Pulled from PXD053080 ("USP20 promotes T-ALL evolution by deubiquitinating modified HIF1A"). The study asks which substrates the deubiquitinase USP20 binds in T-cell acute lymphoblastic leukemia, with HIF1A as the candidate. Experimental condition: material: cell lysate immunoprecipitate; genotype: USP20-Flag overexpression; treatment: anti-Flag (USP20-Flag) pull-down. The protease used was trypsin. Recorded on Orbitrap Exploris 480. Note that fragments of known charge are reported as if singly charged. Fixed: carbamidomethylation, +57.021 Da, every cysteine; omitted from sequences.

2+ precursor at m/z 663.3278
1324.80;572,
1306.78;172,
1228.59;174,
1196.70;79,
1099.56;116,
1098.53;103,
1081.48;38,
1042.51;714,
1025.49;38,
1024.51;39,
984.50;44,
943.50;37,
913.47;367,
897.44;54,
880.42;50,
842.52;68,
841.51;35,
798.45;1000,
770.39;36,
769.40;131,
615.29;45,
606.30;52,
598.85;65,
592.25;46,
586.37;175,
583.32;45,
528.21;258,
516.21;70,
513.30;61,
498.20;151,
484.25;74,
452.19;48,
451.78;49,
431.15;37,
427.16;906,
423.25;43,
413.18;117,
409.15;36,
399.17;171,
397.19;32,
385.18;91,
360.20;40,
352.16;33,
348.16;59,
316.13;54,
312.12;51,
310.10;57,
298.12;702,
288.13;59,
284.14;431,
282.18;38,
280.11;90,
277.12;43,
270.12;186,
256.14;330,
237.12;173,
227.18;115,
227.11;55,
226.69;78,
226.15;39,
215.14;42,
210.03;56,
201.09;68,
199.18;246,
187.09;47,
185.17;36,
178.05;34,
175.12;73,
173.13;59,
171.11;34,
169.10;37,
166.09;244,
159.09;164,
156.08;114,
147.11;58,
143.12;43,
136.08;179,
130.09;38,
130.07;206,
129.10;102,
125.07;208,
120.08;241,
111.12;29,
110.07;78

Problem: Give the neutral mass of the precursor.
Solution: It is 1324.641 Da, since (m/z − 1.00728) × 2 gives that value.

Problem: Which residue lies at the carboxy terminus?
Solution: Arginine, R.

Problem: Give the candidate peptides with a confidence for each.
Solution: PWEDPDLLQGR
Estimated probability: 0.99

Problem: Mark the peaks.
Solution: 159.09 [immonium W] | 175.12 [y1] | 256.14 [a2] | 284.14 [b2] | 360.20 [y3] | 385.18 [a3] | 413.18 [b3] | 431.15 [internal-WED] | 528.21 [b4] | 586.37 [y5] | 798.45 [y7] | 913.47 [y8] | 1024.51 [y9-H2O] | 1025.49 [y9-NH3] | 1042.51 [y9] | 1228.59 [y10]

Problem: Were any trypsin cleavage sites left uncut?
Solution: It has none.

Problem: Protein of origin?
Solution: Cytochrome c oxidase assembly protein COX16 homolog, mitochondrial (COX16, Q9P0S2), residues 86 to 96.

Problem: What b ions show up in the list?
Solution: b2, b3 and b4.

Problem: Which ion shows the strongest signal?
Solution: Identity of m/z 798.45: y7 - the last 7 residues (PDLLQGR), charge 1+.